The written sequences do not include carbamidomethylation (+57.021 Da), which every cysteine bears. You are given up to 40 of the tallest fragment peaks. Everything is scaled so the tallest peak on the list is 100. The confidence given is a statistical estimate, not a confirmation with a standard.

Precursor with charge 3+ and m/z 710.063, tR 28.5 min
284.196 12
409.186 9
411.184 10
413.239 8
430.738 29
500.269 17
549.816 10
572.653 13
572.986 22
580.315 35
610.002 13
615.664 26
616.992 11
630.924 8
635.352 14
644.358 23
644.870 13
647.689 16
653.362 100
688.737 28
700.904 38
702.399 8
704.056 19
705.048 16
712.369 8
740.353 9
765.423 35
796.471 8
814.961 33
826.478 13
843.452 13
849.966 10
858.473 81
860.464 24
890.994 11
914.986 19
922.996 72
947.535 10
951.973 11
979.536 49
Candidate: GIIESVELKGNKPQIIM(ox)SR (99%)
Chemical formula: C92H162N26O29S
Matched intensity: 74%
Bond coverage: 11 of 18
Precursor neutral mass: 2127.167 Da
Assignments:
284.196 → b3
409.186 → y3
413.239 → b4
430.738 → y7^2+
500.269 → b5
580.315 → y10^2+
615.664 → y16^3+
635.352 → y5
644.358 → y11^2+
653.362 → y17^3+
700.904 → y12^2+
704.056 → p-H2O^3+
765.423 → y13^2+
814.961 → y14^2+
826.478 → y15-CH4SO^2+
849.966 → y15-NH3^2+
858.473 → y15^2+
860.464 → y7
890.994 → y16-CH4SO^2+
922.996 → y16^2+
947.535 → y17-CH4SO^2+
979.536 → y17^2+

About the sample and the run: Organism: Flavobacterium sp. F52. Experimental condition: strain: DSM2064 (UW101); material: whole cells; medium: minimal A medium with glucose. Enzyme used for proteolysis: trypsin. Instrument of acquisition: Orbitrap Fusion.